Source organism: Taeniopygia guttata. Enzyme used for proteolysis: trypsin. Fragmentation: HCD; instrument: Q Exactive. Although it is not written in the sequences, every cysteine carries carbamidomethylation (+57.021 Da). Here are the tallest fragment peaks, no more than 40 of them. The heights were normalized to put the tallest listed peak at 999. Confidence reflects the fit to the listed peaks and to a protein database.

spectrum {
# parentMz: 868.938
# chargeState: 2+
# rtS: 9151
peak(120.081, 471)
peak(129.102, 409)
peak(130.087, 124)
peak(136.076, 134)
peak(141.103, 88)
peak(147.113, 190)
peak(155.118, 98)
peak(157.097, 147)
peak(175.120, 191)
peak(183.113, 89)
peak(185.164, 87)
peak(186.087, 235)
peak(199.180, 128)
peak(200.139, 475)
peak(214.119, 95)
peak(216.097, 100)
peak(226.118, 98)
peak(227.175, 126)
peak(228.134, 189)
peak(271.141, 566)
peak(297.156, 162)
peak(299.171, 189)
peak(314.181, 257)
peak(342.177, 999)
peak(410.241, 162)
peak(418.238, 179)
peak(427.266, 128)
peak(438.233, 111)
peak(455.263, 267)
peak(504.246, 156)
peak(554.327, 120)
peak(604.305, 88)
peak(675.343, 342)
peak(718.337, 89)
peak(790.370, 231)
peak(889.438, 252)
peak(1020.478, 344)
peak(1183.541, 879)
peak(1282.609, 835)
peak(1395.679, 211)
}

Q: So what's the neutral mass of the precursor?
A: 1735.861 Da, the result of (m/z minus 1.00728) times 2.

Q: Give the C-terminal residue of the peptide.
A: Lysine [K].

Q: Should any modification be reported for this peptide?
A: Modifications to report: none.

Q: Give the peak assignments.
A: y1 +K at 147.113, y3 +RD at 418.238, y5 +AD at 604.305, y6 +A at 675.343, y7 +D at 790.370, y8 +V at 889.438, y9 +M at 1020.478, y10 +Y at 1183.541, y11 +V at 1282.609, y12 +I at 1395.679, b2 +GV at 157.097, b3 +N at 271.141, b4 +A at 342.177, b5 +I at 455.263, b6 +V at 554.327, y1-NH3 at 130.087, b5-NH3 at 438.233, a2 at 129.102, a4 at 314.181, a5 at 427.266, internal-NA at 186.087, internal-VN at 214.119, internal-NAI at 299.171, imm. Y at 136.076

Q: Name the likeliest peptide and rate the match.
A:
- GVNAIVYMVDAADRDK | 0.99